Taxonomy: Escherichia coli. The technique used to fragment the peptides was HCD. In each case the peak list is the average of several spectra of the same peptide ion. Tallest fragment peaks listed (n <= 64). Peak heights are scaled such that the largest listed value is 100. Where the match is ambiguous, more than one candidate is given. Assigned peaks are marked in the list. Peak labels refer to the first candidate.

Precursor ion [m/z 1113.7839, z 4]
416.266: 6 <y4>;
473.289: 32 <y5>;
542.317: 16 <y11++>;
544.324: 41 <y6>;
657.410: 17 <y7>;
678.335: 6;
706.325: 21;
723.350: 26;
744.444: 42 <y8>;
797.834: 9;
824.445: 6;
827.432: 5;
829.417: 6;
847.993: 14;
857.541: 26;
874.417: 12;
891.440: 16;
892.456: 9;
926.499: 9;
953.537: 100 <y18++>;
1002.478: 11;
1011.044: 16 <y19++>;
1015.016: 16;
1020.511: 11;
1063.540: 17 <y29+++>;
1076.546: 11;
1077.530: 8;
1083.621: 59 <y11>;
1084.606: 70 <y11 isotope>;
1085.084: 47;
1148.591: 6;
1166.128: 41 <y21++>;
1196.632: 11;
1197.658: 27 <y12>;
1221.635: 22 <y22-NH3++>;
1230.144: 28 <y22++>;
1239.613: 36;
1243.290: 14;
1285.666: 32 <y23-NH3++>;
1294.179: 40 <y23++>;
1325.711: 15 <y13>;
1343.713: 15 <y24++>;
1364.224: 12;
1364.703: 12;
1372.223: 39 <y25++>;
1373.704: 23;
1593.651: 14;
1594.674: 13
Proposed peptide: FSFNNPAGAC(+57.02)PTC(+57.02)DGLGVQQYFDPDRVIQNPELSLAGGAIR - probable
Modifications: carbamidomethylation on C10 and carbamidomethylation on C13 | Molecular formula: C194H295N55O62S2 | Explained intensity: 62% | Bond coverage: 16 of 40 | Source protein: UvrABC system protein A (uvrA, P0A698) | Protein's organism: Escherichia coli | Residues the ladder does not order: F1-T12, C13-L16, Y21-F22, P24-I28, P31-L33, G38-R41